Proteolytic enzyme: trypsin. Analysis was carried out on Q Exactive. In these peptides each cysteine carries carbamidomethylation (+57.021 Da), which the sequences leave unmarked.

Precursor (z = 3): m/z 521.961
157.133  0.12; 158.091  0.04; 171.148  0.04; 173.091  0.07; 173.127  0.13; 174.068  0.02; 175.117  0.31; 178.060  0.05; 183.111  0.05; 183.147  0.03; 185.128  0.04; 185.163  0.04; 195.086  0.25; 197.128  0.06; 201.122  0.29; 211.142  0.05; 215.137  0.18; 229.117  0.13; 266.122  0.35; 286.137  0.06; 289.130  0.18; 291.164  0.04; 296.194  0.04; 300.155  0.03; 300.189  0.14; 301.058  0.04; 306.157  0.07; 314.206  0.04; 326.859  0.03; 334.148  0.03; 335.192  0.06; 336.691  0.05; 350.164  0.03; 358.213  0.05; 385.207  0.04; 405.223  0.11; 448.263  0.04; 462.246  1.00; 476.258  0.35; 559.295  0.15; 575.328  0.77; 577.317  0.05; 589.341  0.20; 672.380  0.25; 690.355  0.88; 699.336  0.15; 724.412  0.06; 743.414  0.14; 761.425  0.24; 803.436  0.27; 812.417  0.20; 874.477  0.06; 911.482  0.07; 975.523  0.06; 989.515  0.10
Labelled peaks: 175.117 = y(1) +R, 306.157 = y(2) +M, 405.223 = y(3) +V, 462.246 = y(4) +G, 575.328 = y(5) +I, 690.355 = y(6) +D, 803.436 = y(7) +L, 874.477 = y(8) +A, 975.523 = y(9) +T, 195.086 = b(2) +GH, 266.122 = b(3) +A, 476.258 = b(5) +PL, 589.341 = b(6) +L, 761.425 = b(8) +TA, 158.091 = y(1)-17, 289.130 = y(2)-17, 672.380 = b(7)-18, 336.691 = b(7)-18^2, 743.414 = b(8)-18, 448.263 = a(5), 157.133 = int AL-28, 173.091 = int TA, 183.147 = int PL-28, 185.128 = int AL, 197.128 = int LT-18, 201.122 = int LD-28, 211.142 = int PL, 215.137 = int LT, 229.117 = int LD, 286.137 = int DIG, 300.155 = int ALD, 385.207 = int DIGV
Putative peptide: GHAPLLTALDIGVMR
P(correct): 0.99
Close rivals: nothing close
Monoisotopic mass: 1562.8603 Da